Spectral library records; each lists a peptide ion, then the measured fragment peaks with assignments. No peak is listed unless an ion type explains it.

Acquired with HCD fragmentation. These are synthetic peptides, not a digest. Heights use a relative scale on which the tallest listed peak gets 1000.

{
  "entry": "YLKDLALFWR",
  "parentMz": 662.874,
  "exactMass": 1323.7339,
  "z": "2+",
  "moz": [136.076,175.119,242.187,244.129,249.160,277.155,357.214,361.198,405.250,428.250,508.267,516.289,520.277,524.801,581.343,605.366,621.351,633.361,653.872,654.373,692.388,704.397,805.472,817.484,920.499,964.549,1048.594,1150.630],
  "ab": [70,59,37,19,288,125,23,60,40,17,130,41,139,1000,164,20,155,108,46,58,271,71,207,61,539,35,337,26],
  "label": ["imm. Y","y1","internal LK","internal KD","a2","b2","internal LKD","y2","b3","internal KDLA","y3","y8-NH3²⁺","b4","y8²⁺","y9²⁺","a5","y4","b5","precursor-H2O²⁺","precursor-H2O²⁺ iso1","y5","b6","y6","b7","y7","b8","y8","b9"]
}
How sure: confident, 99%

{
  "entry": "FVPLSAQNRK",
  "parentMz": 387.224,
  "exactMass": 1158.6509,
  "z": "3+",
  "moz": [120.081,129.102,147.113,183.149,211.144,219.149,247.144,298.176,305.179,308.680,352.196,408.738,417.256,448.259,457.264,506.800,545.315,616.352,686.359,703.384,816.469],
  "ab": [323,34,15,183,93,469,98,27,268,12,97,107,18,67,1000,17,37,47,18,308,76],
  "label": ["imm. F","y1-H2O","y1","internal PL-CO","internal PL","a2","b2","internal PLS","y8³⁺","y5²⁺","y6²⁺","y7²⁺","y3","y8-H2O²⁺","y8²⁺","y9²⁺","y4","y5","y6-NH3","y6","y7"]
}
How sure: confident, 99%